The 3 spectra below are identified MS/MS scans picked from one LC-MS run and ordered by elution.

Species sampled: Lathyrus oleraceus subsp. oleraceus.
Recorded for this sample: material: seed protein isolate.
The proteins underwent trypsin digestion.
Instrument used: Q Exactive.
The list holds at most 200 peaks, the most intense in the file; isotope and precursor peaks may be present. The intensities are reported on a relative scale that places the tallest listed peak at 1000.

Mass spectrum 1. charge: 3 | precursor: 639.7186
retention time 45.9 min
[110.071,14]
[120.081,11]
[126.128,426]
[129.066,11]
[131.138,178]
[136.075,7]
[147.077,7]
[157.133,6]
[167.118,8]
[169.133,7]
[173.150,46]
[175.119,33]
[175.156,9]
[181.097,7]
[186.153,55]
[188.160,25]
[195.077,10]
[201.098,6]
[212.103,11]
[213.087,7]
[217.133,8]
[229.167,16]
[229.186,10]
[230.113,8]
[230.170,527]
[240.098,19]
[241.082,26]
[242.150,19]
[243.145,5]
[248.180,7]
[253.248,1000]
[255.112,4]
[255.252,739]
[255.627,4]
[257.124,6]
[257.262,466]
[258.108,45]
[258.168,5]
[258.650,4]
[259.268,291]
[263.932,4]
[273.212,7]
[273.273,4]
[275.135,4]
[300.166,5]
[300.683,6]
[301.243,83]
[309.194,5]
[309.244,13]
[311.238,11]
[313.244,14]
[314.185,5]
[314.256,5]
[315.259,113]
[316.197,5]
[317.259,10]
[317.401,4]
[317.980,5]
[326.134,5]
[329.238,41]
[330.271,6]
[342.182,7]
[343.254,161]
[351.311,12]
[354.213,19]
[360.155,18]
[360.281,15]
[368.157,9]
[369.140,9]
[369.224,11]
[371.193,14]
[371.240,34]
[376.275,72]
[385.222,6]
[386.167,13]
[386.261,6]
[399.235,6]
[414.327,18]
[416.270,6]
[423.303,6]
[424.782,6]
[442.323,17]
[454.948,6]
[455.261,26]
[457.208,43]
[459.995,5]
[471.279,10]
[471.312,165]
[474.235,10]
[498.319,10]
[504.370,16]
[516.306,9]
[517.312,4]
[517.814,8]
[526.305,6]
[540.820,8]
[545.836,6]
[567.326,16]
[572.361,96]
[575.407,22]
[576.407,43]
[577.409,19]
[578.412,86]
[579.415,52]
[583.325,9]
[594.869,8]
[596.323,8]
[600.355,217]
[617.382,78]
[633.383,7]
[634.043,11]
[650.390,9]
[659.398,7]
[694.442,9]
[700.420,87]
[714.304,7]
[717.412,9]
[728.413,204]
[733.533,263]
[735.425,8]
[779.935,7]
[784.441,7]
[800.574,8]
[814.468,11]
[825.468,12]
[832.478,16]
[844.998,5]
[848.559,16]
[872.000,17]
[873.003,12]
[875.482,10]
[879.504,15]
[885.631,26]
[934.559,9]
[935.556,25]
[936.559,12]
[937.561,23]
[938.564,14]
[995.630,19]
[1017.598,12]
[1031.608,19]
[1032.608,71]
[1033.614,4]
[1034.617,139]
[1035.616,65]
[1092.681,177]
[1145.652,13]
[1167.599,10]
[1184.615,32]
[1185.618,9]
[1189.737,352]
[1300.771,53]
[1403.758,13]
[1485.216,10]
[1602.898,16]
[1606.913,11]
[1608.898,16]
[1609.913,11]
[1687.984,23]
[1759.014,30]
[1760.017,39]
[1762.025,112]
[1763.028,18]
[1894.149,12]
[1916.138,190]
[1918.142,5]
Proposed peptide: [TMT6plex]-LQEQPPFDK[TMT6plex]K[TMT6plex] [0.99]
Peaks accounted for:
imm(F): 120.081
reporter ion: 126.128
reporter ion: 131.138
cleaved tag: 230.170
a1+: 315.259
int(PPF): 342.182
b1+: 343.254
int(PFD): 360.155
int(QEQ-H2O): 368.157
y1+: 376.275
int(QEQ): 386.167
y3-NH3++: 416.270
y3++: 424.782
int(PPFD): 457.208
b2+: 471.312
y4++: 498.319
a3+: 572.361
b3-NH3+: 583.325
b3+: 600.355
precursor-NH3+++: 634.043
y7-H2O++: 650.390
y7++: 659.398
a4+: 700.420
int(PFDK[TMT6plex]): 717.412
b4+: 728.413
y2+: 733.533
int(PPFDK[TMT6plex]): 814.468
b5+: 825.468
y3+: 848.559
y4+: 995.630
y5+: 1092.681
b8+: 1184.615
b8+ isotope: 1185.618
y6+: 1189.737
y7-NH3+: 1300.771

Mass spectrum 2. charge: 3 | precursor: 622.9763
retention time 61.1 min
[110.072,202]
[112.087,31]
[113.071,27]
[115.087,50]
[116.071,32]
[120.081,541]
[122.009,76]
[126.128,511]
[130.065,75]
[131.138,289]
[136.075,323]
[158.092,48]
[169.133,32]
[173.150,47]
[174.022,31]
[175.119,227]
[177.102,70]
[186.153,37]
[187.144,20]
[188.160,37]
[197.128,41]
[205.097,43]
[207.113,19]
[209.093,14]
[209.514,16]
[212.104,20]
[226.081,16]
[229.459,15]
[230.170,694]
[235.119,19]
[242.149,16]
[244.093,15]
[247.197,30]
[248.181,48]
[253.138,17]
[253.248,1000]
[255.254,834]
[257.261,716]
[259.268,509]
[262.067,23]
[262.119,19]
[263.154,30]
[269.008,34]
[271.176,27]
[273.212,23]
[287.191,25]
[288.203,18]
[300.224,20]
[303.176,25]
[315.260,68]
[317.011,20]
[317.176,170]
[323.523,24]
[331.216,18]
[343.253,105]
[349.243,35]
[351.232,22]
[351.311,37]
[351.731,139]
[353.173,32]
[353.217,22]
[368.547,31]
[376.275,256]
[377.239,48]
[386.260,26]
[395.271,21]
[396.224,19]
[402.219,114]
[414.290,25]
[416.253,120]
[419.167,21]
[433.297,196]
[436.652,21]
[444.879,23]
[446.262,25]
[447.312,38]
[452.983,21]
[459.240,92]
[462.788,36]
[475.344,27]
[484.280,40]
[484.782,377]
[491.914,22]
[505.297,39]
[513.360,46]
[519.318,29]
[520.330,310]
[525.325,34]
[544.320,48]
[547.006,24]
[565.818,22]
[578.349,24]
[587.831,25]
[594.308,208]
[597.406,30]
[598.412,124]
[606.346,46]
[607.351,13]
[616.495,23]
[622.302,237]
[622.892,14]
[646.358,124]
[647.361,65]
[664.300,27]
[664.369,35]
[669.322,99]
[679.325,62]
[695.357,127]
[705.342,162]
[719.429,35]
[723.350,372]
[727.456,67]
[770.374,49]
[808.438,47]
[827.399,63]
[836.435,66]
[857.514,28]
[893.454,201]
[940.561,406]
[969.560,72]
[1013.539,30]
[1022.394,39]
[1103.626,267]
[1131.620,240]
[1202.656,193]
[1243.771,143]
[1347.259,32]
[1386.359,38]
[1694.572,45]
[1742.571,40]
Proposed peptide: [+229.1629]-GDGYTIGFGTC[+45.9877]SGK[+229.1629] [0.90]
Peaks accounted for:
imm(F): 120.081
reporter ion: 126.128
reporter ion: 131.138
imm(Y): 136.075
cleaved tag: 230.170
int(GFG): 262.119
b1+: 287.191
y1+: 376.275
b2+: 402.219
y2+: 433.297
b3+: 459.240
y3+: 520.330
y4+: 669.322
a5+: 695.357
b5-H2O+: 705.342
b5+: 723.350
y5+: 770.374
a6+: 808.438
y6+: 827.399
b6+: 836.435
b7+: 893.454

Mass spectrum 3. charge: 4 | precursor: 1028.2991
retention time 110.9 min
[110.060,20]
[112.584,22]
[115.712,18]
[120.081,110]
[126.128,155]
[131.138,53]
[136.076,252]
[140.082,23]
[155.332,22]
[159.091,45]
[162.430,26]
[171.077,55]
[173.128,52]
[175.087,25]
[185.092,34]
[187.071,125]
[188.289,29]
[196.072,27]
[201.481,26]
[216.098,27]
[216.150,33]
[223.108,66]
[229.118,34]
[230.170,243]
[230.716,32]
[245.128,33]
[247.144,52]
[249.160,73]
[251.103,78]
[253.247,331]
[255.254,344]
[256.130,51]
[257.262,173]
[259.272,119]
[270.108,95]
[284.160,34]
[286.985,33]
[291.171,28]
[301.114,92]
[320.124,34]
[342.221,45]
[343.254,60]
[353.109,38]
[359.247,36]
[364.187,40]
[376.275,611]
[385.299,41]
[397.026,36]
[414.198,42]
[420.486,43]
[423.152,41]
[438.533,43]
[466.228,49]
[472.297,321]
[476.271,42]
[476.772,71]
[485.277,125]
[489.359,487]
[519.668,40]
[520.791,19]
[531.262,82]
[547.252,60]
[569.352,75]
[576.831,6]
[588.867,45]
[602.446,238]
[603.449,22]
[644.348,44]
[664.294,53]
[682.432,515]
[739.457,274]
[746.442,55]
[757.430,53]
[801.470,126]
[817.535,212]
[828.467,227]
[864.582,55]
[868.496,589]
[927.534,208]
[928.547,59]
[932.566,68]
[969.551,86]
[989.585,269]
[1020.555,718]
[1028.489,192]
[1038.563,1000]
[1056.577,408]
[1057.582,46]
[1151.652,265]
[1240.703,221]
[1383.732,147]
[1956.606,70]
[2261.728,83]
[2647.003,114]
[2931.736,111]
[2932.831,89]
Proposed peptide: [TMT6plex]-IEPLGETSIASTISYLDNAFVYIGSSYGDSQLIK[TMT6plex] [0.90]
Peaks accounted for:
imm(F): 120.081
reporter ion: 126.128
reporter ion: 131.138
imm(Y): 136.076
int(GE): 187.071
int(SQ): 216.098
int(SY-CO): 223.108
int(LD): 229.118
cleaved tag: 230.170
int(FV): 247.144
int(SY): 251.103
int(DNA): 301.114
b1+: 343.254
y1-NH3+: 359.247
int(ISY): 364.187
y1+: 376.275
int(LDNA): 414.198
int(SYGD): 423.152
b2+: 472.297
y2+: 489.359
b3+: 569.352
y8++: 576.831
y3+: 602.446
y3+ isotope: 603.449
b4+: 682.432
b5+: 739.457
y5+: 817.535
b6+: 868.496
y6+: 932.566
b7+: 969.551
y7+: 989.585
b8-H2O+: 1038.563
b8+: 1056.577
b8+ isotope: 1057.582
b9-H2O+: 1151.652
b10+: 1240.703
y11+: 1383.732